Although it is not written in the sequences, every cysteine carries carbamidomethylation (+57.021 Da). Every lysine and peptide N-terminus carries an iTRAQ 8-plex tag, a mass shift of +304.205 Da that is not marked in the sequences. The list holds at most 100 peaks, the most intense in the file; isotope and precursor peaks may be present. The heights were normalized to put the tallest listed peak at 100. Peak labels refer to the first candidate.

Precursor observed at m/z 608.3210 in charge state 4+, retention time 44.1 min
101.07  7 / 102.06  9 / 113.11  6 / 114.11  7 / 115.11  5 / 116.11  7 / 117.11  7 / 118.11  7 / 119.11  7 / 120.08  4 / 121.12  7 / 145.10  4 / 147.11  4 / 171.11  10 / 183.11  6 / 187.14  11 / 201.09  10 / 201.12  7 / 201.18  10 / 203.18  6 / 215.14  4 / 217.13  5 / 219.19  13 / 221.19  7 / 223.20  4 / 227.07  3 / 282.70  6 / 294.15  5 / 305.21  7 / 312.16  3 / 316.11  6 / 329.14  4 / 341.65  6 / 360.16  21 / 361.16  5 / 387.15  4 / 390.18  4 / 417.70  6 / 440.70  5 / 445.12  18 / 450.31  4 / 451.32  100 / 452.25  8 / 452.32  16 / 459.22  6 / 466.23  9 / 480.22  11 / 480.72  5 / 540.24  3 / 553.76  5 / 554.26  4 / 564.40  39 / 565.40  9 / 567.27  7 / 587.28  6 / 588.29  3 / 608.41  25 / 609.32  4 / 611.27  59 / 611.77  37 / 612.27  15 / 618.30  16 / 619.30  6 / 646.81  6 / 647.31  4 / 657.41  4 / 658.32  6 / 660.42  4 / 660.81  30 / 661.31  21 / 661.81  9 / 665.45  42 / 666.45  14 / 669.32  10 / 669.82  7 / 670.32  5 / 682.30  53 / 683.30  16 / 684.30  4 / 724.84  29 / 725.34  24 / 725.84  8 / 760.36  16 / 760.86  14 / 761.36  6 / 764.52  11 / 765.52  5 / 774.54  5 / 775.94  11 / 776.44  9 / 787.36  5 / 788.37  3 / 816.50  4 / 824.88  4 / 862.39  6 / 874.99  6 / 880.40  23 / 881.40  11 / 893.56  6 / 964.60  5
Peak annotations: Q immonium (101.07); E immonium (102.06); reporter ion (113.11); reporter ion (114.11); reporter ion (115.11); reporter ion (116.11); reporter ion (117.11); reporter ion (118.11); reporter ion (119.11); reporter ion (121.12); y2^2 (282.70); cleaved tag (305.21); int. QAE (329.14); int. PFD (360.16); int. PFD M+1 (361.16); y1 (451.32); b1 (452.25); y1 M+1 (452.32); int. PFDV (459.22); y2 (564.40); y2 M+1 (565.40); b2 (567.27); int. PFDVQ (587.28); int. PFDVQ M+1 (588.29); b3-CH4SO (618.30); b3-CH4SO M+1 (619.30); int. PFDVQA (658.32); y3 (665.45); y3 M+1 (666.45); b3 (682.30); b3 M+1 (683.30); b3 M+2 (684.30); y4 (764.52); y4 M+1 (765.52); y11^2 (775.94); y11^2 M+1 (776.44); b5-H2O (862.39); y13^2 (874.99); b5 (880.40); b5 M+1 (881.40); y5 (893.56); y6 (964.60)
Top hit: M[+15.9949]DDPTPFDVQAEVTLK
Reliability: 99%
Competing matches: none close
Formula: C93[13C]14H172N24[15N]2O35S
Calculated mass: 2429.2610 Da
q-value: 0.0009
Protein match: Carbonyl reductase [NADPH] 3 (Cbr3, B2GV72)
Precursor neutral mass: 2429.255 Da
Order taken from the database: P4-T5, P6-Q10

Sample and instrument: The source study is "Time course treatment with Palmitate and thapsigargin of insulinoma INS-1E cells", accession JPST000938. The sample under study is from Rattus rattus. Enzyme used for proteolysis: trypsin. Spectra were recorded on LTQ Orbitrap Velos using HCD fragmentation.